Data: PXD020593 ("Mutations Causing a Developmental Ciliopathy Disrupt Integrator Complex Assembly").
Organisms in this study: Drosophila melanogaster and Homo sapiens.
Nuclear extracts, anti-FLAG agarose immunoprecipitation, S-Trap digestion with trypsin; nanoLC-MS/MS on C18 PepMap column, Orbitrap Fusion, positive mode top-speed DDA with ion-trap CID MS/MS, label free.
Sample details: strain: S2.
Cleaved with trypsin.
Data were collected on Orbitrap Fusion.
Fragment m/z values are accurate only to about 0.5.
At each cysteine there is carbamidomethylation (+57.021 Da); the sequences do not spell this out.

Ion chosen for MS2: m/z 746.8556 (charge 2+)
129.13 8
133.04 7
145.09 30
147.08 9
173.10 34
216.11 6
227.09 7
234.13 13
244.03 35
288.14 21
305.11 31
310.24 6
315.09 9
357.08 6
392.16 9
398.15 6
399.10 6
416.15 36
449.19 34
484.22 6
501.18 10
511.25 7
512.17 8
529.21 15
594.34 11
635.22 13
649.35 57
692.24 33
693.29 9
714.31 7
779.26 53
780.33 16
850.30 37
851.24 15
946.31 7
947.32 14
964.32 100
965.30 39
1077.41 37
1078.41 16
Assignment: TADQINASGWGSASK
Reliability: 99%
Runners-up: none in contention
Molecular formula: C62H97N19O24; Calculated mass: 1491.6954 Da; Mass error: +0.8 ppm; Intensity explained: 83%; Bond coverage: 12 of 14; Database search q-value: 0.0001; Organism: Drosophila melanogaster; Measured neutral mass: 1491.697 Da; Stretches of unproven order: T1-A2, D3-Q4
Annotation:
129.13  y1-H2O
145.09  a2
147.08  y1
173.10  b2
216.11  y2-H2O
234.13  y2
288.14  b3 or y3-NH3
305.11  y3
392.16  y4
398.15  b4-H2O
416.15  b4
449.19  y5
501.18  a5
511.25  b5-H2O
512.17  b5-NH3
529.21  b5
594.34  y12-H2O 2+
635.22  y6
692.24  y7
693.29  y7 iso1
714.31  b7
779.26  y8
780.33  y8 iso1
850.30  y9
851.24  y9 iso1
946.31  y10-H2O
947.32  y10-NH3
964.32  y10
965.30  y10 iso1
1077.41  y11
1078.41  y11 iso1